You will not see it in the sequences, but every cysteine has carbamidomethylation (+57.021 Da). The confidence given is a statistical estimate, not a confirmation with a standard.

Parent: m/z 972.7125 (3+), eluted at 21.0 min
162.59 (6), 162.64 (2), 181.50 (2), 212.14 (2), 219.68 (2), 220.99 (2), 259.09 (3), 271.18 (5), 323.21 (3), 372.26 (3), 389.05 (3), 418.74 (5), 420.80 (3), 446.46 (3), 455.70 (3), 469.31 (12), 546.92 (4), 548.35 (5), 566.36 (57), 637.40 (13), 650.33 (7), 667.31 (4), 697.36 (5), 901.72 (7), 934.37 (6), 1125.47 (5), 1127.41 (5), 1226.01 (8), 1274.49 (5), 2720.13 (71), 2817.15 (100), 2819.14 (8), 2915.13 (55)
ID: KAAPAEES[+79.9663]DEDEDES[+79.9663]EEEEAPPPKK, probability 90%
Modified residues: phosphorylation on S8 and phosphorylation on S15
Monoisotopic mass: 2915.1158 Da
Error: -0.1 ppm
Intensity explained: 25%
Backbone bonds with an ion: 6 of 24
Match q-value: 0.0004
From protein: Nucleolin (LOC113049607, A0A6P6K7N6)
Neutral mass: 2915.116 Da
Annotated peaks:
m/z 372.26: y3
m/z 469.31: y4
m/z 566.36: y5
m/z 637.40: y6
m/z 271.18: b3
m/z 697.36: b7
m/z 1274.49: y22-H3PO4++
m/z 1125.47: b11-H3PO4
m/z 323.21: internal PPK

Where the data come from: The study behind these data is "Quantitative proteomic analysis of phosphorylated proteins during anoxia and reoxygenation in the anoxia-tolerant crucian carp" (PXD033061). The material is from Carassius carassius. Conditions of this sample: material: brain; extract: phosphopeptides (TiO2 enrichment). Proteolysis was carried out with trypsin. The peptides were measured on Q Exactive.